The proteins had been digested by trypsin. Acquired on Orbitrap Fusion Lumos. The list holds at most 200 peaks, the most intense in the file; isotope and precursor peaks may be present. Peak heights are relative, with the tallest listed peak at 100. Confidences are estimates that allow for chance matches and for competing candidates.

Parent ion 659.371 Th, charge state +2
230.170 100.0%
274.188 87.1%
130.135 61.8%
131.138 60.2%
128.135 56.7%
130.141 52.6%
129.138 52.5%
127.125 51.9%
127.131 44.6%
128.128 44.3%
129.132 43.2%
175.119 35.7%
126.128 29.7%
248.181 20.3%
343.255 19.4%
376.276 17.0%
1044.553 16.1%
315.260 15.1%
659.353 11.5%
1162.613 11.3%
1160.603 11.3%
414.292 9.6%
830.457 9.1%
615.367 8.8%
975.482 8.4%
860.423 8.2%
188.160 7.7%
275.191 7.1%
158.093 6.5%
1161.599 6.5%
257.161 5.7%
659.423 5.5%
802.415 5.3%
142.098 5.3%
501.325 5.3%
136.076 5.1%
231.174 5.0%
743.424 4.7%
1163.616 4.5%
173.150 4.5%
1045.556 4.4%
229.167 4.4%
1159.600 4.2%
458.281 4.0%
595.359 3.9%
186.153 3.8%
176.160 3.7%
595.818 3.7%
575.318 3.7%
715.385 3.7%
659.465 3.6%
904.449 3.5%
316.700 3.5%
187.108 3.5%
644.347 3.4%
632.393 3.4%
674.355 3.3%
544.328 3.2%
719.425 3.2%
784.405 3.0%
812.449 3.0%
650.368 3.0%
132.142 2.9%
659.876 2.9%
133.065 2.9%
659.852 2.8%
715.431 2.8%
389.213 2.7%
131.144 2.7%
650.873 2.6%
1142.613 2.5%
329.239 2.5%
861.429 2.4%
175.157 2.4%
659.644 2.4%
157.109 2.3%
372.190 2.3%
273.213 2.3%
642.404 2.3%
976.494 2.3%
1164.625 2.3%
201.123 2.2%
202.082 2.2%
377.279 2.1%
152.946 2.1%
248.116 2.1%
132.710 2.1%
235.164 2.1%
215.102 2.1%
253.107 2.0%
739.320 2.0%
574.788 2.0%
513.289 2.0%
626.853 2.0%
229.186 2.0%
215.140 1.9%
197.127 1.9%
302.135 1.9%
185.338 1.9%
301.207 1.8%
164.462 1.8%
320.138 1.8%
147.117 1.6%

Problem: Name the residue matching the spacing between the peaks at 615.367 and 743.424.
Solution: The two peaks differ by 128.057; this matches glutamine (Q), residue mass 128.059.

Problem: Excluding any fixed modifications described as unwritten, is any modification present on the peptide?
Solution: Yes, list a TMT 6/10/11-plex tag on the N-terminus.

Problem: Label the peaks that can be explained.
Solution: {"126.128": "tag reporter", "127.125": "tag reporter", "127.131": "tag reporter", "128.128": "tag reporter", "128.135": "tag reporter", "129.132": "tag reporter", "129.138": "tag reporter", "130.135": "tag reporter", "130.141": "tag reporter", "131.138": "tag reporter", "131.144": "tag reporter", "132.142": "tag reporter isotope", "157.109": "y1-H2O", "158.093": "y1-NH3", "175.119": "y1", "187.108": "internal SV", "202.082": "internal SN", "215.102": "internal VD", "230.170": "tag ion", "231.174": "tag ion isotope", "257.161": "y2-NH3", "274.188": "y2", "275.191": "y2 isotope", "302.135": "internal SVD", "315.260": "a1", "343.255": "b1", "372.190": "y3-NH3", "389.213": "y3", "414.292": "b2", "501.325": "b3", "575.318": "y5", "615.367": "b4", "650.368": "prec-H2O²⁺", "650.873": "prec-H2O²⁺ isotope", "715.431": "a5", "743.424": "b5", "812.449": "b6-H2O", "830.457": "b6", "904.449": "y8", "975.482": "y9", "976.494": "y9 isotope", "1044.553": "b8", "1045.556": "b8 isotope"}

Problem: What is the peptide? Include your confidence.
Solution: (tmt)-IASNQSVDVR
Chance of being right: 0.99

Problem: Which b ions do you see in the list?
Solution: b1, b2, b3, b4, b5, b6 and b8.

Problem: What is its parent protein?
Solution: Polyprotein (F8TZM4), residues 18 to 27 (not unique: other genes encoding it, 2).